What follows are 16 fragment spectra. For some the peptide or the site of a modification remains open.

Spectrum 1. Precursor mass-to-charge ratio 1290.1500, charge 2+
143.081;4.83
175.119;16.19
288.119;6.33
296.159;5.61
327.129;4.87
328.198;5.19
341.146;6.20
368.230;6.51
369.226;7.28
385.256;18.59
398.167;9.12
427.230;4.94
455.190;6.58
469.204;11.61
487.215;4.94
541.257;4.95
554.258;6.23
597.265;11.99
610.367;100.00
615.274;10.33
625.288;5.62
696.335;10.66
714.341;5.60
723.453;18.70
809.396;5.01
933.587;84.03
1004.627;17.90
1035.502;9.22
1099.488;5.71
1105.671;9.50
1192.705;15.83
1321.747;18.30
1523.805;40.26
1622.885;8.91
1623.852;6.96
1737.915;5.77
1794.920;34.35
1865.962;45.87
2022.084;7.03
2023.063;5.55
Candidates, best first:
1. AASEAGAGVAGDVSDESTAPLLPQPLR - 0.99
Modifications: none | Precursor error: -0.8 ppm | Intensity explained: 84% | Cleavages seen: 17 of 26
Labelled peaks: 175.119 y1, 385.256 y3, 610.367 y5, 723.453 y6, 933.587 y8, 1004.627 y9, 1105.671 y10, 1192.705 y11, 1321.747 y12, 1523.805 y14, 1622.885 y15, 1737.915 y16, 1794.920 y17, 1865.962 y18, 143.081 b2, 487.215 b6, 615.274 b8, 714.341 b9, 368.230 y3-NH3, 341.146 b4-H2O, 469.204 b6-H2O, 597.265 b8-H2O, 696.335 b9-H2O, 288.119 internal-ASE

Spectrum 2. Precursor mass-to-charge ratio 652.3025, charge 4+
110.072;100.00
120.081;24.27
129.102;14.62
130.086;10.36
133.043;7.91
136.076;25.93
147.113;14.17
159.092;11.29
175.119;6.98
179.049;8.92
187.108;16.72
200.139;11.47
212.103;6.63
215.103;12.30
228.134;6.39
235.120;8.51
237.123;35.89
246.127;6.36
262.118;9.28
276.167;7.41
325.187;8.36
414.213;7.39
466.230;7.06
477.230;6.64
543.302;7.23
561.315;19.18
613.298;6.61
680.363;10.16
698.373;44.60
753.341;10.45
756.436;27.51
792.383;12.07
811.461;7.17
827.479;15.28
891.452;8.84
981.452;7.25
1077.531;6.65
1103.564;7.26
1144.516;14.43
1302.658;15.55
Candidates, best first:
1. TYC(+57.02)LNHVADQHFEQIHFFGDK - 0.60
2. something unlisted - 0.40
Labelled peaks: 147.113 y1, 466.230 y4, 613.298 y5, 1144.516 b18++, 129.102 y1-H2O, 130.086 y1-NH3, 237.123 a2, 200.139 internal-LN-CO, 228.134 internal-LN, 110.072 H immonium, 120.081 F immonium, 133.043 C(cam) immonium, 136.076 Y immonium

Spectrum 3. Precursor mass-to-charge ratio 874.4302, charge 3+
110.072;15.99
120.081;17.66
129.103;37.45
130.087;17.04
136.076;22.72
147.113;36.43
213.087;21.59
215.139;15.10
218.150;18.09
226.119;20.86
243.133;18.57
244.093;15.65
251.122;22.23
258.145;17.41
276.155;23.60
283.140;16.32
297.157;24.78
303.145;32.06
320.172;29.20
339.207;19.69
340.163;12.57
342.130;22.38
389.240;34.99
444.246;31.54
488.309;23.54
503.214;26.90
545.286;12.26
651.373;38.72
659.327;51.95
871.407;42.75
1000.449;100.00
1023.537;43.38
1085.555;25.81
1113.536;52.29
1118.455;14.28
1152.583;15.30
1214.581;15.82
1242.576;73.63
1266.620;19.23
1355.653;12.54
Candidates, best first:
1. YRPQNPDELELNEGDTVYVLEK - 0.99
Modifications: none | Precursor error: +1.2 ppm | Intensity explained: 79% | Cleavages seen: 15 of 21
Labelled peaks: 147.113 y1, 276.155 y2, 389.240 y3, 488.309 y4, 651.373 y5, 1023.537 y9, 1152.583 y10, 1266.620 y11, 320.172 b2, 545.286 b4, 659.327 b5, 871.407 b7, 1000.449 b8, 1113.536 b9, 1242.576 b10, 1355.653 b11, 129.103 y1-H2O, 130.087 y1-NH3, 258.145 y2-H2O, 303.145 b2-NH3, 1214.581 a10, 213.087 internal-PD, 215.139 internal-EL-CO, 226.119 internal-PQ, 243.133 internal-EL, 244.093 internal-NE, 340.163 internal-PQN, 342.130 internal-PDE, 136.076 Y immonium

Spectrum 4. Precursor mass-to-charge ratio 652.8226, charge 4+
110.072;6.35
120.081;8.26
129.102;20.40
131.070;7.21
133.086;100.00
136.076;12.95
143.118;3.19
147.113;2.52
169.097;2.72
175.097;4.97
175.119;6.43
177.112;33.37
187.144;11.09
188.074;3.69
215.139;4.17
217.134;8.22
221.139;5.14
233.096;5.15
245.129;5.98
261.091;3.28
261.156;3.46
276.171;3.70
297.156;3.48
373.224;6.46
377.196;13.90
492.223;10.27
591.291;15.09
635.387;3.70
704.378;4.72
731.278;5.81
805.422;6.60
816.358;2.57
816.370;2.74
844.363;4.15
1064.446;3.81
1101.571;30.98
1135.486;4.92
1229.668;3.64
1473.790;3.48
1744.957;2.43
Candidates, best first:
1. MEEFHGLYGAPFKPAQTLVDMAR - 0.99
Modifications: none | Precursor error: -0.0 ppm | Intensity explained: 42% | Cleavages seen: 13 of 22
Labelled peaks: 175.119 y1, 377.196 y3, 492.223 y4, 591.291 y5, 704.378 y6, 805.422 y7, 1101.571 y10, 1229.668 y11, 1473.790 y13, 261.091 b2, 731.278 b6, 844.363 b7, 1064.446 b9, 1135.486 b10, 233.096 a2, 816.370 a7, 297.156 internal-PAQ, 373.224 internal-PFK, 110.072 H immonium, 120.081 F immonium, 136.076 Y immonium

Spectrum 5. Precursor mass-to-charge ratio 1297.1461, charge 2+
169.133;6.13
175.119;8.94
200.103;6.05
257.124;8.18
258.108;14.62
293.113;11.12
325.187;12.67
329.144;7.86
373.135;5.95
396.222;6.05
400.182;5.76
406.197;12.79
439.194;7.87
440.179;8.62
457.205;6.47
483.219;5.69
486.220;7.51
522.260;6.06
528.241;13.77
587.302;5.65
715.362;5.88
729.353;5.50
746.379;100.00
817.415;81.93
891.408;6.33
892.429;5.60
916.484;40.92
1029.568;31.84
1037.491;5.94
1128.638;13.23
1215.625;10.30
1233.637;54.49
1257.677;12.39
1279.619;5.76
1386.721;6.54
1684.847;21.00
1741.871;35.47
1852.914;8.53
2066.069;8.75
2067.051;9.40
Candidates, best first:
1. AEGAQAPVQGPSNEEVIVAPSSSNVR - 0.99
Modifications: none | Precursor error: -0.1 ppm | Intensity explained: 73% | Cleavages seen: 14 of 25
Labelled peaks: 175.119 y1, 746.379 y7, 817.415 y8, 916.484 y9, 1029.568 y10, 1128.638 y11, 1257.677 y12, 1386.721 y13, 1684.847 y16, 1741.871 y17, 258.108 b3, 329.144 b4, 457.205 b5, 528.241 b6, 729.353 y7-NH3, 1852.914 y18-NH3, 439.194 b5-H2O, 440.179 b5-NH3, 200.103 internal-AQ, 257.124 internal-GAQ, 325.187 internal-PVQ, 373.135 internal-NEE, 396.222 internal-QAPV

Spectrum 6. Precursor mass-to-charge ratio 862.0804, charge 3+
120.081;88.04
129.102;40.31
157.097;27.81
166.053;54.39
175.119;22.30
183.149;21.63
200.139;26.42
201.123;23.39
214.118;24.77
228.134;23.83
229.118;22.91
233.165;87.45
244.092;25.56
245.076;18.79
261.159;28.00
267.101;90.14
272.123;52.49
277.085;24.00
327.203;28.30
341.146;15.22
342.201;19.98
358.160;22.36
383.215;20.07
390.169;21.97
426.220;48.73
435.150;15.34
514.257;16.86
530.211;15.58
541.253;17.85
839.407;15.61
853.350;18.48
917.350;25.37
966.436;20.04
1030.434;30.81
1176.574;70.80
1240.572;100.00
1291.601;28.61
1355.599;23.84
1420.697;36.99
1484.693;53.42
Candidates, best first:
1. IFGDDELVNLIDPILNM(+15.99)DDHNR - 0.90
Modifications: oxidation on M17 | Precursor error: -3.2 ppm | Intensity explained: 51% | Cleavages seen: 7 of 21
Labelled peaks: 175.119 y1, 426.220 y3, 917.350 y7, 1030.434 y8, 1240.572 y10, 1355.599 y11, 261.159 b2, 853.350 y7-CH4SO, 966.436 y8-CH4SO, 1176.574 y10-CH4SO, 1291.601 y11-CH4SO, 839.407 y14-H2O++, 233.165 a2, 327.203 internal-LVN, 342.201 internal-ELV, 358.160 internal-DEL, 435.150 internal-FGDD, 120.081 F immonium

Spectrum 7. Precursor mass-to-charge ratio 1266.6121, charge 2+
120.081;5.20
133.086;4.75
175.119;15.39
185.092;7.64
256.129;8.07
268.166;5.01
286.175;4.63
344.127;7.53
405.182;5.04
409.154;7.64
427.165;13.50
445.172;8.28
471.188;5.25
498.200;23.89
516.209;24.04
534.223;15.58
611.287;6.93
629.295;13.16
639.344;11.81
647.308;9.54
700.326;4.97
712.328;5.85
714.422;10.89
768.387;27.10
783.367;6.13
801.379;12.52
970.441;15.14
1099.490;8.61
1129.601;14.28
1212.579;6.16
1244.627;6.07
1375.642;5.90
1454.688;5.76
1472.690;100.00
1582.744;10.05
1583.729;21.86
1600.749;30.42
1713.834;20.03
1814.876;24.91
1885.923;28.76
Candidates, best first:
1. EMTTAIATIQPYLESDESYTLR - 0.99
Modifications: none | Precursor error: -0.2 ppm | Intensity explained: 78% | Cleavages seen: 13 of 21
Labelled peaks: 175.119 y1, 639.344 y5, 768.387 y6, 970.441 y8, 1099.490 y9, 1212.579 y10, 1375.642 y11, 1472.690 y12, 1600.749 y13, 1713.834 y14, 1814.876 y15, 1885.923 y16, 534.223 b5, 647.308 b6, 1454.688 y12-H2O, 1582.744 y13-H2O, 1583.729 y13-NH3, 344.127 b3-H2O, 445.172 b4-H2O, 516.209 b5-H2O, 629.295 b6-H2O, 700.326 b7-H2O, 801.379 b8-H2O, 268.166 internal-TAI-H2O, 286.175 internal-TAI, 405.182 internal-MTTA

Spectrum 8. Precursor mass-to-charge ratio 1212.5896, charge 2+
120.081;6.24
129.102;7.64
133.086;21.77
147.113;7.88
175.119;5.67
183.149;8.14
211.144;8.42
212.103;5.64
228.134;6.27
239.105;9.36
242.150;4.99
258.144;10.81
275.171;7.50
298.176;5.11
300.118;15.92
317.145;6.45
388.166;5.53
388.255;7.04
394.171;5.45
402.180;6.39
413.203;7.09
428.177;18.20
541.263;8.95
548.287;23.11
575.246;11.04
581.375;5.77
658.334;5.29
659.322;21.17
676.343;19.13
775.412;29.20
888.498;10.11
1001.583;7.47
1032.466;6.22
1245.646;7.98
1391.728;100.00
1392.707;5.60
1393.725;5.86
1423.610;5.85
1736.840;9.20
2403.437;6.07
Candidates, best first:
1. LPSDQFSEQFEDLIVQC(+57.02)LQK - 0.99
Modifications: carbamidomethylation on C17 | Precursor error: -1.3 ppm | Intensity explained: 63% | Cleavages seen: 15 of 19
Labelled peaks: 147.113 y1, 275.171 y2, 388.255 y3, 548.287 y4, 676.343 y5, 775.412 y6, 888.498 y7, 1001.583 y8, 1245.646 y10, 1392.707 y11, 1736.840 y14, 211.144 b2, 298.176 b3, 413.203 b4, 541.263 b5, 1032.466 b9, 1423.610 b12, 129.102 y1-H2O, 258.144 y2-NH3, 659.322 y5-NH3, 183.149 a2, 228.134 internal-VQ, 242.150 internal-LQ, 300.118 internal-PSD, 388.166 internal-VQC(+57.02), 402.180 internal-QC(+57.02)L, 428.177 internal-PSDQ, 575.246 internal-PSDQF, 120.081 F immonium

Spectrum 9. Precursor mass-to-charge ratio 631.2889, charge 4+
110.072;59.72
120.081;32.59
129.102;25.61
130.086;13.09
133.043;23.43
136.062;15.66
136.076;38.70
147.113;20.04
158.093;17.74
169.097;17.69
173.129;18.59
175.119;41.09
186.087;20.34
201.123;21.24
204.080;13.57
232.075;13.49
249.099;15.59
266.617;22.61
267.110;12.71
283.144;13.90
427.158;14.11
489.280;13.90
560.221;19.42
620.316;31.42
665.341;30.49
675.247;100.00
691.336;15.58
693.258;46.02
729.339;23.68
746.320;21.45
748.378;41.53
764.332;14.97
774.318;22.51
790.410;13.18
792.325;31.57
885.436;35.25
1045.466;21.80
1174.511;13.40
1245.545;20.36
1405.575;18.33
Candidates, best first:
1. EHSSHDVVLLC(+57.02)AEC(+57.02)HQMSNIR - 0.99
Modifications: carbamidomethylation on C11 and carbamidomethylation on C14 | Precursor error: +0.2 ppm | Intensity explained: 64% | Cleavages seen: 12 of 20
Labelled peaks: 175.119 y1, 489.280 y4, 620.316 y5, 748.378 y6, 885.436 y7, 1045.466 y8, 1174.511 y9, 1245.545 y10, 1405.575 y11, 267.110 b2, 693.258 b6, 792.325 b7, 158.093 y1-NH3, 249.099 b2-H2O, 560.221 b5-H2O, 675.247 b6-H2O, 774.318 b7-H2O, 764.332 a7, 204.080 internal-C(+57.02)A-CO, 232.075 internal-C(+57.02)A, 427.158 internal-SSHD, 110.072 H immonium, 133.043 C(cam) immonium

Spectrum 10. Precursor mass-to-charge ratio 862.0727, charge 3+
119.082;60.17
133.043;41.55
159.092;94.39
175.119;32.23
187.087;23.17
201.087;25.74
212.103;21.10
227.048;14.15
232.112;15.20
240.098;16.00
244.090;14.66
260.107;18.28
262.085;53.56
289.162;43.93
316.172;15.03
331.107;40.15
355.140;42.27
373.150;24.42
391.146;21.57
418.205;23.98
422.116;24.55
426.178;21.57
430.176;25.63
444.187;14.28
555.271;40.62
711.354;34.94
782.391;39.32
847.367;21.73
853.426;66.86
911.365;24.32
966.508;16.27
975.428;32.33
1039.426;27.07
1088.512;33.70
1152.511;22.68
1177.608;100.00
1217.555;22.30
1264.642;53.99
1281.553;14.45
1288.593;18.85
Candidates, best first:
1. TC(+57.02)C(+57.02)VMLALDQQSPNIAAGVHENR - 0.99
Modifications: carbamidomethylation on C2 and carbamidomethylation on C3 | Precursor error: -1.1 ppm | Intensity explained: 47% | Cleavages seen: 11 of 22
Labelled peaks: 175.119 y1, 289.162 y2, 418.205 y3, 711.354 y6, 782.391 y7, 853.426 y8, 966.508 y9, 1177.608 y11, 1264.642 y12, 262.085 b2, 422.116 b3, 212.103 internal-PN, 232.112 internal-C(+57.02)V-CO, 260.107 internal-C(+57.02)V, 391.146 internal-C(+57.02)VM, 133.043 C(cam) immonium

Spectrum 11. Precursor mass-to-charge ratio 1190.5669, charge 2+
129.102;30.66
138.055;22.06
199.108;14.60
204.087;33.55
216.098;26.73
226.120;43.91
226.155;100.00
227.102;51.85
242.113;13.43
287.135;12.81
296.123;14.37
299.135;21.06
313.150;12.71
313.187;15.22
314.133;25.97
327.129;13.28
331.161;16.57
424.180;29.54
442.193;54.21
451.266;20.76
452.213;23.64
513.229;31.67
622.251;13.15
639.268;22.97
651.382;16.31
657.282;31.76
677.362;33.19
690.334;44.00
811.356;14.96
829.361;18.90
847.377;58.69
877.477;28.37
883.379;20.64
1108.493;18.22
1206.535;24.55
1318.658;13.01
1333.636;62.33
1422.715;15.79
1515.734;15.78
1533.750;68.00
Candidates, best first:
1. ISPKPQPEPQSESQPESQAGSTA - 0.60
2. something unlisted - 0.40
Labelled peaks: 847.377 y9, 651.382 b6, 877.477 b8, 1318.658 b12, 1533.750 b14, 829.361 y9-H2O, 1515.734 b14-H2O

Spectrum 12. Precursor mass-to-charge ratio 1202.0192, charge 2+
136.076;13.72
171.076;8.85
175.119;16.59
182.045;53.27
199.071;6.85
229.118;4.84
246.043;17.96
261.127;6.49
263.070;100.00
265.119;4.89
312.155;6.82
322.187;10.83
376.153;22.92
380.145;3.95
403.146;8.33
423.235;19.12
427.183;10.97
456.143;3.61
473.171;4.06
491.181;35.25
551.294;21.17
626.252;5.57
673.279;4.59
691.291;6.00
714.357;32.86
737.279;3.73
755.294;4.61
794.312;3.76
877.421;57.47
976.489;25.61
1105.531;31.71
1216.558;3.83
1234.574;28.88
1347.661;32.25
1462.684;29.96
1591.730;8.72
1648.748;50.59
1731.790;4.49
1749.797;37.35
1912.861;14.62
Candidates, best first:
1. DM(+15.99)LDYTGEDLEEVYYQTFR - 0.99
Modifications: oxidation on M2 | Precursor error: -0.9 ppm | Intensity explained: 87% | Cleavages seen: 17 of 18
Labelled peaks: 175.119 y1, 322.187 y2, 423.235 y3, 551.294 y4, 714.357 y5, 877.421 y6, 976.489 y7, 1105.531 y8, 1234.574 y9, 1347.661 y10, 1462.684 y11, 1591.730 y12, 1648.748 y13, 1749.797 y14, 1912.861 y15, 263.070 b2, 376.153 b3, 491.181 b4, 755.294 b6, 1216.558 y9-H2O, 1731.790 y14-H2O, 199.071 b2-CH4SO, 312.155 b3-CH4SO, 427.183 b4-CH4SO, 473.171 b4-H2O, 691.291 b6-CH4SO, 737.279 b6-H2O, 229.118 internal-LD, 261.127 internal-M(+15.99)L, 265.119 internal-YT, 380.145 internal-DYT, 403.146 internal-TGED, 136.076 Y immonium

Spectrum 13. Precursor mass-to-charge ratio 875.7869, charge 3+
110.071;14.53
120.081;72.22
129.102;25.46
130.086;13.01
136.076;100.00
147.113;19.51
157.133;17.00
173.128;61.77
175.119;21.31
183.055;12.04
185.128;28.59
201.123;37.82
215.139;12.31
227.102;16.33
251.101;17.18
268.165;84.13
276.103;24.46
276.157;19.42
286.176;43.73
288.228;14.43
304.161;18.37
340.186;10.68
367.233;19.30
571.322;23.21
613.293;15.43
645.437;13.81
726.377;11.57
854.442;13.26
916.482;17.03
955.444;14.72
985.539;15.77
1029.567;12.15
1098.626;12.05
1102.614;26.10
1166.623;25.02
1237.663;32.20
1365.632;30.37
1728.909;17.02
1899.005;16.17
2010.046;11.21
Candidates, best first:
1. SIYSFQGISYQIAHLQTQLEAAR at M+1 - 0.90
Modifications: none | Intensity explained: 50% | Cleavages seen: 8 of 22
Labelled peaks: 175.119 y1, 916.482 y8, 1029.567 y9, 1166.623 y10, 1237.663 y11, 1728.909 y15, 1899.005 y17, 201.123 b2, 2010.046 y18-NH3, 173.128 a2, 157.133 internal-IA-CO, 185.128 internal-IA, 251.101 internal-YS, 110.071 H immonium, 120.081 F immonium, 136.076 Y immonium

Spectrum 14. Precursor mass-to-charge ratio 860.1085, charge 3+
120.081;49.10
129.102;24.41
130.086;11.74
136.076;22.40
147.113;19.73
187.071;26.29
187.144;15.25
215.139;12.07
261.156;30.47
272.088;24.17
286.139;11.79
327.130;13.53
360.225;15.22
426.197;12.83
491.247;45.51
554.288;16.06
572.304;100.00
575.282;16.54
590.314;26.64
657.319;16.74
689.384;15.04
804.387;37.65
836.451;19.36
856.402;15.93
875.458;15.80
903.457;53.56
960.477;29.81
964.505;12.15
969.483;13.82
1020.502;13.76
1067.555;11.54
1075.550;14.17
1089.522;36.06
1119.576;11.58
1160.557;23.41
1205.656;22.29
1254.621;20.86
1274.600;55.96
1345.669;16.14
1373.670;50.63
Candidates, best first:
1. RLEEEFVGEANVLQQFVVTENK - 0.99
Modifications: none | Precursor error: -1.5 ppm | Intensity explained: 76% | Cleavages seen: 15 of 21
Labelled peaks: 147.113 y1, 261.156 y2, 491.247 y4, 590.314 y5, 689.384 y6, 836.451 y7, 964.505 y8, 1205.656 y10, 657.319 b5, 804.387 b6, 903.457 b7, 960.477 b8, 1089.522 b9, 1160.557 b10, 1274.600 b11, 1373.670 b12, 129.102 y1-H2O, 130.086 y1-NH3, 572.304 y5-H2O, 1075.550 y9-NH3, 875.458 a7, 1345.669 a12, 187.071 internal-GE, 286.139 internal-VGE, 120.081 F immonium

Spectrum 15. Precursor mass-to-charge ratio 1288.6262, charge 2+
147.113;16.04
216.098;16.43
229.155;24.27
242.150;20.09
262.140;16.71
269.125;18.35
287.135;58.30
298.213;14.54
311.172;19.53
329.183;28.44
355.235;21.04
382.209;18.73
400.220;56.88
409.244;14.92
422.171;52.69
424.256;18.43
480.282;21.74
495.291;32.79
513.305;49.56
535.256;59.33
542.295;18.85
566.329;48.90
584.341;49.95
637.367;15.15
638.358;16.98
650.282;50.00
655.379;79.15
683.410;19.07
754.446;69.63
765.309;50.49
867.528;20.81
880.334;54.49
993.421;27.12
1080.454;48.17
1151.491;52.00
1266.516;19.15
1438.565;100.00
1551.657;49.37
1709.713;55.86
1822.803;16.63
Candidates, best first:
1. ASQLLAAVLSALGDDASLDDDLC(+57.02)DK - 0.99
Modifications: carbamidomethylation on C23 | Precursor error: +2.1 ppm | Intensity explained: 91% | Cleavages seen: 20 of 24
Labelled peaks: 147.113 y1, 262.140 y2, 422.171 y3, 535.256 y4, 650.282 y5, 765.309 y6, 880.334 y7, 993.421 y8, 1080.454 y9, 1151.491 y10, 1266.516 y11, 1438.565 y13, 1551.657 y14, 1709.713 y16, 1822.803 y17, 287.135 b3, 400.220 b4, 513.305 b5, 584.341 b6, 655.379 b7, 754.446 b8, 867.528 b9, 269.125 b3-H2O, 382.209 b4-H2O, 495.291 b5-H2O, 566.329 b6-H2O, 637.367 b7-H2O, 216.098 internal-SQ, 242.150 internal-QL, 298.213 internal-LLA, 311.172 internal-SQL-H2O, 329.183 internal-SQL, 355.235 internal-QLL

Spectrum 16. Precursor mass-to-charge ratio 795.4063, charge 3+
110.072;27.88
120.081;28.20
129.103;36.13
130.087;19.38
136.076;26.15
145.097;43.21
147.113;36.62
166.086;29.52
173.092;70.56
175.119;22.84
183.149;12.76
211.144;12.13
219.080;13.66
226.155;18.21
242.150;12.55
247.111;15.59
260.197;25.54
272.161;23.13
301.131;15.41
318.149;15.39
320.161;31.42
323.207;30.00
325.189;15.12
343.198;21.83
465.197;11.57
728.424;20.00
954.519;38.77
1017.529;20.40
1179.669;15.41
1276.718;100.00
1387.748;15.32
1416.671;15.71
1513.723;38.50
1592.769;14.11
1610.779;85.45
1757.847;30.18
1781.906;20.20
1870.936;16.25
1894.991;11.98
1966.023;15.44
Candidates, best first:
1. TAVM(+15.99)ALNFDEPPKPEPIEEIK - 0.99
Modifications: oxidation on M4 | Precursor error: -0.4 ppm | Intensity explained: 59% | Cleavages seen: 11 of 20
Labelled peaks: 147.113 y1, 260.197 y2, 728.424 y6, 954.519 y8, 1179.669 y10, 1276.718 y11, 1781.906 y15, 1894.991 y16, 1966.023 y17, 173.092 b2, 272.161 b3, 129.103 y1-H2O, 130.087 y1-NH3, 1387.748 y12-H2O, 145.097 a2, 183.149 internal-PI-CO, 211.144 internal-PI, 219.080 internal-M(+15.99)A, 226.155 internal-PK, 247.111 internal-VM(+15.99), 318.149 internal-AVM(+15.99), 323.207 internal-PPK, 120.081 F immonium

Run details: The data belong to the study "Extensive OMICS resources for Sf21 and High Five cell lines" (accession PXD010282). Species in the dataset: Spodoptera frugiperda and Trichoplusia ni. Proteins were digested with trypsin. Multiply charged fragments may be listed at their singly charged m/z, since the data were charge-deconvoluted.